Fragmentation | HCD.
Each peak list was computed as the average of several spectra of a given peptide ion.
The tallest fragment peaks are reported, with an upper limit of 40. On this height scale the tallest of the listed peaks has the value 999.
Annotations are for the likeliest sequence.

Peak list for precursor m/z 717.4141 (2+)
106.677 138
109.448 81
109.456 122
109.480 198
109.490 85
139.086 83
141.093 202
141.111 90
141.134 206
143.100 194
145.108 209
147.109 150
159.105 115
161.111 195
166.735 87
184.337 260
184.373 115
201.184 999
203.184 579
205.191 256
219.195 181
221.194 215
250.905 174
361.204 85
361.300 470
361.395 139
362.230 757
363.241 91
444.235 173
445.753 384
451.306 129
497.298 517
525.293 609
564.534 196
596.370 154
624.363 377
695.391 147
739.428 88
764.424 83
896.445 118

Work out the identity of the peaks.
362.23 b1, 525.29 b2, 497.30 a2, 624.36 b3, 596.37 a3, 695.39 b4, 451.31 y1, 896.45 b6, 739.43 y4, 361.20 y4-H2O++, 764.42 b5-H2O

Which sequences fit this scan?
- [+304.2054]-GYVASNSK[+304.2054] 0.99

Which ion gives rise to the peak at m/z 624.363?
The m/z 624.363 peak is b3, meaning the first 3 residues (GYV), charge 1+.

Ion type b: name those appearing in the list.
b1, b2, b3, b4 and b6.

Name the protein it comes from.
Elongation factor 1-alpha 1 (A1, P0DH99), residues 311 to 318; it is shared, with other genes numbering 3.